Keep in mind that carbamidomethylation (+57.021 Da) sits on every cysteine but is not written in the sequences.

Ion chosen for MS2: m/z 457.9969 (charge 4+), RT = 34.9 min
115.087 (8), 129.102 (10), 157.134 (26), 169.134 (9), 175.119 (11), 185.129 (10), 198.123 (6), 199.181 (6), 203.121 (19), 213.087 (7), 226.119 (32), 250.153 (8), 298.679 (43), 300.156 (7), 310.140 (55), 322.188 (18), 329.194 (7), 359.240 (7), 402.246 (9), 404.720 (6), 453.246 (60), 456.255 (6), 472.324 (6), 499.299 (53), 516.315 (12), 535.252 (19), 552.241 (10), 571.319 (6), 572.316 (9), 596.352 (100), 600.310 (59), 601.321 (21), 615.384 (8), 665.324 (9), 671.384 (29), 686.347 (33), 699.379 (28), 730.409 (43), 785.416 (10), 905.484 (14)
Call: RAVESGVPQPPDPPVQR
ID confidence: 99%
Modified residues: none | Precursor mass error: -0.4 ppm | Matched intensity: 67% | Protein: BRCA2 and CDKN1A-interacting protein (BCCIP, Q9P287) | Location: 8-24 | Precursor neutral mass: 1827.958 Da | Stretches of unproven order: R1-E4, S5-G6, P8-Q9, P11-D12, V15-Q16
Fragment matches:
ion	m/z
y1	175.119
internal-PQ-CO	198.123
internal-PD	213.087
internal-PQ	226.119
y4^2	250.153
y5^2	298.679
internal-AVE	300.156
internal-PPD	310.140
y3	402.246
y7^2	404.720
y8^2	453.246
b4	456.255
y4	499.299
internal-PQPPD	535.252
a6	572.316
y5	596.352
b6	600.310
a7	671.384
b7	699.379
y8	905.484

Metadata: The origin of the sample is Homo sapiens. Enzyme used for proteolysis: trypsin. The data were collected using HCD fragmentation.